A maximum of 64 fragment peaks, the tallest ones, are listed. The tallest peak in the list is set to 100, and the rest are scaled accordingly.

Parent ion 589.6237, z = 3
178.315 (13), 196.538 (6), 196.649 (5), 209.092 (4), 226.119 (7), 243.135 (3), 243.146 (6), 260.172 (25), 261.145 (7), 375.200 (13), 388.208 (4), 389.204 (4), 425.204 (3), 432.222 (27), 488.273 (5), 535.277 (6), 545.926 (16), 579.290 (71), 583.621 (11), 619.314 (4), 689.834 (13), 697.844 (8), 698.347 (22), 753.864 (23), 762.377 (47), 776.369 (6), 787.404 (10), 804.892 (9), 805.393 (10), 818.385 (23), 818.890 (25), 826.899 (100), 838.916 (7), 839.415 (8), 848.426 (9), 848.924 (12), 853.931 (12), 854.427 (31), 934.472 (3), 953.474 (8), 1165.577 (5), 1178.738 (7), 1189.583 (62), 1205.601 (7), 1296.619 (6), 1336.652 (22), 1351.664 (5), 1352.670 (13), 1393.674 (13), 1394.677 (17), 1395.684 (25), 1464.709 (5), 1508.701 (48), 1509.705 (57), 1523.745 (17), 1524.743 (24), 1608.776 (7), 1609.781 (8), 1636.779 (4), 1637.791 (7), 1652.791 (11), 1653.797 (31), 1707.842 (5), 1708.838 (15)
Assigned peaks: c5 (579.290); z10 (1189.583); z13+H (1509.705); z13 (1508.701); c13++ (762.377); c4 (432.222); b14++ isotope (818.890); c12 (1395.684); c2 (260.172); c13 isotope (1524.743); b13++ (753.864); b14++ (818.385); c12++ (698.347); z11 (1336.652); c13 (1523.745); z12+H (1394.677); z12 (1393.674); c3 (375.200); y11 (1352.670); b12++ (689.834); parent-H2O+++ (583.621); y7 (787.404); y10 (1205.601); y2 (261.145); b2-NH3 (226.119); b2 (243.146); c11 (1296.619); y4 (488.273); c10 (1165.577); y3 (389.204); y5 (619.314); y2-H2O (243.135); y8 (934.472)
Proposed sequence: NKDGFRDFPAMVQEL
How sure: near certain
Formula: C78H119N21O24S
Intensity explained: 63%
Bond coverage: 11 of 14
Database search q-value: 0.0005
Precursor neutral mass: 1765.849 Da
Stretches of unproven order: N1-K2, R6-D7, P9-A10

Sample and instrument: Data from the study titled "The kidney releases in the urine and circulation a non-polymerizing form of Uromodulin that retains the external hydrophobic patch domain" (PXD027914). The sample material stems from Homo sapiens. Recorded for this sample: method: Orbitrap Fusion Lumos, chymotrypsin digest, EThcD. Protein cleavage by chymotrypsin. Precursor fragmentation: EThcD.